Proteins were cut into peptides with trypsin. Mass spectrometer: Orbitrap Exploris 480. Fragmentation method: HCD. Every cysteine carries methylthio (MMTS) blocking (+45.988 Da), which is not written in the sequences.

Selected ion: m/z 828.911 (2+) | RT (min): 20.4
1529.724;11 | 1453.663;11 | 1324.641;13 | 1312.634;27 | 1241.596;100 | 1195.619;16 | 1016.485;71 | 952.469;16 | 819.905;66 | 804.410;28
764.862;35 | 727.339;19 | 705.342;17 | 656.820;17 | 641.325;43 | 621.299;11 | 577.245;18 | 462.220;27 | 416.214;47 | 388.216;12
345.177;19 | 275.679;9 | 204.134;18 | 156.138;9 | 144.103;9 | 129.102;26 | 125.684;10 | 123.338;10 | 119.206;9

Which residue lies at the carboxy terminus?
K, that is, lysine.

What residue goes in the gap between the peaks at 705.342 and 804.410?
The two peaks differ by 99.068; this matches valine (V), residue mass 99.068.

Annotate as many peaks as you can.
204.13 = y2 +GK, 462.22 = y4 +EE, 577.25 = y5 +D, 705.34 = y6 +K, 804.41 = y7 +V, 1016.49 = y9 +PD, 1241.60 = y11 +PQ, 621.30 = y11++, 1312.63 = y12 +A, 656.82 = y12++, 764.86 = y14++ +TD, 345.18 = b3 +KTD, 416.21 = b4 +A, 641.33 = b6 +PQ, 952.47 = b9 +PDV, 1324.64 = b12 +KDE, 1453.66 = b13 +E, 727.34 = b13++, 129.10 = y1-H2O, 388.22 = a4, 819.91 = prec-H2O++

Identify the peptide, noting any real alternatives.
KTDAPQPDVKDEEGK (confidence 99%)

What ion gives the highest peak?
Peak m/z 1241.596 -> y11: the last 11 residues (PQPDVKDEEGK), charge 1+.

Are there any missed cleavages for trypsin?
Cleavage did not occur after K1 and K10; the total is 2.

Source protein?
Calnexin (Canx, P35565), residues 517 to 531.

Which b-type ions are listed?
b3, b4, b6, b9, b12 and b13.